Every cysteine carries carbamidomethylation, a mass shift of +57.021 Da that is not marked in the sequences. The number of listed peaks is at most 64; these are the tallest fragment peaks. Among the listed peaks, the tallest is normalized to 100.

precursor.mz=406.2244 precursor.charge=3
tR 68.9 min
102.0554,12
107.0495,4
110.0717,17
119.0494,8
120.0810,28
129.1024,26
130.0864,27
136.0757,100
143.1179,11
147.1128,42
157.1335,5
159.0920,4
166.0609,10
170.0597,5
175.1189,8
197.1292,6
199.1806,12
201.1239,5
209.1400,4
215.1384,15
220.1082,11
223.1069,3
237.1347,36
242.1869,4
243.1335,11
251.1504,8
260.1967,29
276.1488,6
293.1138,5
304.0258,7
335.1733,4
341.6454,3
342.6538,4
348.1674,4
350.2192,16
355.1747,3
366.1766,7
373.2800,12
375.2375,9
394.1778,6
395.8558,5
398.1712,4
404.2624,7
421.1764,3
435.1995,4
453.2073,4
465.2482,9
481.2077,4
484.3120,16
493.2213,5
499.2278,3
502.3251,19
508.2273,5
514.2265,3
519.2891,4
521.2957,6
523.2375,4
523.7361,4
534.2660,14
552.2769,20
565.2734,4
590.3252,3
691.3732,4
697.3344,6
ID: VHLDSYEIIK
Probability correct: 0.99
Competing matches: none
Formula: C56H89N13O17; Intensity explained: 66%; Cleavages seen: 8 of 9; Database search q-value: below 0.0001; Protein match: Type VI secretion protein, VC_A0110 family (vasA, A0AAI8MN85); Organism: Helicobacter cinaedi; Order not fixed by the main ion series: V1-H2
Peak identities:
imm E	102.0554
imm H	110.0717
y1-H2O	129.1024
y1-NH3	130.0864
imm Y	136.0757
y1	147.1128
a2	209.1400
internal EI-CO	215.1384
b2	237.1347
y2-H2O	242.1869
internal EI	243.1335
internal HL	251.1504
y2	260.1967
internal YE	293.1138
b3	350.2192
internal HLD	366.1766
y3	373.2800
internal HLDS	453.2073
b4	465.2482
y4-H2O	484.3120
y4	502.3251
b5-H2O	534.2660
b5	552.2769
b6-H2O	697.3344

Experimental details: Sample species: Helicobacter cinaedi CCUG 18818 = ATCC BAA-847. Enzyme used for proteolysis: trypsin. Source instrument: Q Exactive HF.